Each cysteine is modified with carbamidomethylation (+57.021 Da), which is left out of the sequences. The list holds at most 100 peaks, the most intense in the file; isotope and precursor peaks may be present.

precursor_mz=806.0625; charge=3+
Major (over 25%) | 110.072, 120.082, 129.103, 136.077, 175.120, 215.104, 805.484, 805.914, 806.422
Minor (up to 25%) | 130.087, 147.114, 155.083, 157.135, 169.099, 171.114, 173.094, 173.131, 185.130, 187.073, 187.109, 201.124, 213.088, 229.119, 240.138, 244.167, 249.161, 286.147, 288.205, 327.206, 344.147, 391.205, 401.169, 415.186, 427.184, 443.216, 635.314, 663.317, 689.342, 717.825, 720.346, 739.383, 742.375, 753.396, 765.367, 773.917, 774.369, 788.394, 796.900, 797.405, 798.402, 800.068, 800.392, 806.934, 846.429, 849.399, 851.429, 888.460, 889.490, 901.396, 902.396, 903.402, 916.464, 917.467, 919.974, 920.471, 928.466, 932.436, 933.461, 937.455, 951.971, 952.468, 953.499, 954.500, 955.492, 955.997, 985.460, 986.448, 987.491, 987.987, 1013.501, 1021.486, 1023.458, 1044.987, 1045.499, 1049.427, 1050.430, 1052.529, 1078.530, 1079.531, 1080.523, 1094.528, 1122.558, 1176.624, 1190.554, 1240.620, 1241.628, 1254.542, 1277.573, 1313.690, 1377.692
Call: VDIDAPDVDVHGPDW[Oxidation]HLKM[Oxidation]PK
How sure: speculative, 25%
Close rivals: VDIDAPDVDVHGP[Oxidation]DWHLKM[Oxidation]PK [speculative, 5%]; VDIDAPDVDVHGPDWH[Oxidation]LKM[Oxidation]PK [speculative, 5%]; none of these [fair, 65%]
Localization is not certain.
Fragment annotation for the first candidate: 110.072: H immonium, 129.103: y1-H2O, 130.087: y1-NH3, 147.114: y1, 187.109: a2, 215.104: b2, 244.167: y2, 327.206: y3-CH4SO, 344.147: int. DID, 391.205: y3, 415.186: int. DIDA, 427.184: int. PDVD, 443.216: b4, 663.317: int. PDVDVH, 689.342: y11 2+, 800.068: parent-H2O 3+, 800.392: parent-NH3 3+, 919.974: y16-CH4SO 2+, 920.471: y16-CH4SO 2+ isotope, 951.971: y16 2+, 952.468: y16 2+ isotope, 955.492: y17-CH4SO 2+, 955.997: y17-CH4SO 2+ isotope, 987.491: y17 2+, 987.987: y17 2+ isotope, 1013.501: b18 2+, 1021.486: b10-H2O, 1044.987: y18 2+, 1176.624: y10-CH4SO, 1240.620: y10, 1241.628: y10 isotope, 1313.690: y11-CH4SO, 1377.692: y11

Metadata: The sample derives from Homo sapiens. Cells grown 72 h, crosslinked with DTBP, lysed in RIPA, cell bodies washed off, adhesion complexes scraped, acetone-precipitated, in-gel trypsin digested; nanoLC-MS/MS (UltiMate 3000, Q Exactive HF, 60 min gradient), Mascot/Scaffold spectral counting. Experimental condition: material: integrin adhesion complexes from keratinocytes; time: 72 h culture; extract: DTBP-crosslinked integrin adhesion complex isolation, in-gel trypsin digestion. The digestion used trypsin. Spectrometer: Q Exactive HF.